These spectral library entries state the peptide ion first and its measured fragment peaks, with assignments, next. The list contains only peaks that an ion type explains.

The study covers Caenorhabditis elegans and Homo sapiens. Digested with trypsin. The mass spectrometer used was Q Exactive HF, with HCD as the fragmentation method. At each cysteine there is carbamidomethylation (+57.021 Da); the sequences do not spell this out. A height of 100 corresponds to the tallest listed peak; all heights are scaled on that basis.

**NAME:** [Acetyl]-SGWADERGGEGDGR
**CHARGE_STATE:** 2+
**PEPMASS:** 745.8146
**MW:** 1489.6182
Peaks
1) 232.14[100] <y2>
2) 1259.48[32] <b12>
3) 159.09[22] <W immonium>
4) 466.71[14] <y9^2>
5) 647.27[8] <y7>
6) 345.16[7] <a3>
7) 404.19[7] <y4>
8) 175.12[6] <y1>
9) 373.15[5] <b3>
10) 1087.45[5] <b10>
11) 1101.45[5] <y11-NH3>
12) 1030.42[4] <y10-NH3>
13) 244.11[4] <int GW>
14) 158.09[4] <y1-NH3>
15) 736.81[4] <prec-H2O^2>
16) 215.11[3] <y2-NH3>
17) 112.09[3] <R-NH3 immonium>
18) 216.11[3] <int GW-CO>
19) 444.18[2] <b4>
20) 1241.48[2] <b12-H2O>
21) 402.19[2] <y8^2>
22) 1059.45[2] <a10>
23) 915.38[2] <y9-NH3>
24) 844.36[2] <b7>
25) 516.21[2] <y5-NH3>
26) 159.08[1] <a2>
Confidence: 99%

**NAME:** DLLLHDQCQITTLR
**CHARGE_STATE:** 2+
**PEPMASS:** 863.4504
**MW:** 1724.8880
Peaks
1) 229.12[100] <b2>
2) 1134.55[71] <y9>
3) 1271.61[69] <y10>
4) 342.20[61] <b3>
5) 175.12[51] <y1>
6) 201.12[48] <a2>
7) 1019.53[39] <y8>
8) 636.31[29] <y10^2>
9) 1384.69[24] <y11>
10) 253.09[23] <int HD>
11) 242.15[20] <int QI>
12) 490.29[18] <y4>
13) 251.15[16] <int LH>
14) 891.47[13] <y7>
15) 707.37[11] <b6>
16) 366.18[11] <int LHD>
17) 592.34[10] <b5>
Confidence: 99%